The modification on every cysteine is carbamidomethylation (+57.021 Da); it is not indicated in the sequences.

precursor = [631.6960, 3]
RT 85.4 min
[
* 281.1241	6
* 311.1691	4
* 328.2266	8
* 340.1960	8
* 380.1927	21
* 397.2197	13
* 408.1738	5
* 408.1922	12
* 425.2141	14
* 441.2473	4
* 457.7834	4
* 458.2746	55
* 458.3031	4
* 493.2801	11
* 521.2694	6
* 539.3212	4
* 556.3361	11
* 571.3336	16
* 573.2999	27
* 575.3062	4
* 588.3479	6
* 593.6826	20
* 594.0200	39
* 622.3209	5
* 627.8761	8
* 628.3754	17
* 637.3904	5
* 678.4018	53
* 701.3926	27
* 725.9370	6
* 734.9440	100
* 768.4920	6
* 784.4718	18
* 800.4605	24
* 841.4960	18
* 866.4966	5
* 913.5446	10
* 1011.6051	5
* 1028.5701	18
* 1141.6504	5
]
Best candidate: GGPNVITLLDIVKDPVSR
Confidence: very high, 99%
Matched intensity: 79%; Cleavages seen: 13 of 17; Precursor neutral mass: 1892.066 Da
Ions assigned:
ion	m/z
y13++	734.94
y4+	458.27
y12++	678.40
y16+++ isotope	594.02
y5+	573.30
y6+	701.39
y7+	800.46
y16+++	593.68
y14++	784.47
y9+	1028.57
y15++	841.50
y10++	571.33
b5+	425.21
a5+	397.22
b5-NH3+	408.19
y8+	913.54
y11++	627.88
b6-NH3+	521.27
y13-H2O++	725.94
b7-NH3+	622.32
y10+	1141.65
y4-NH3+	441.25
int. PNV	311.17

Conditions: Organism of origin: Adineta vaga. Sample details: material: whole animal soluble protein extract. Digest: trypsin. Run on timsTOF Pro.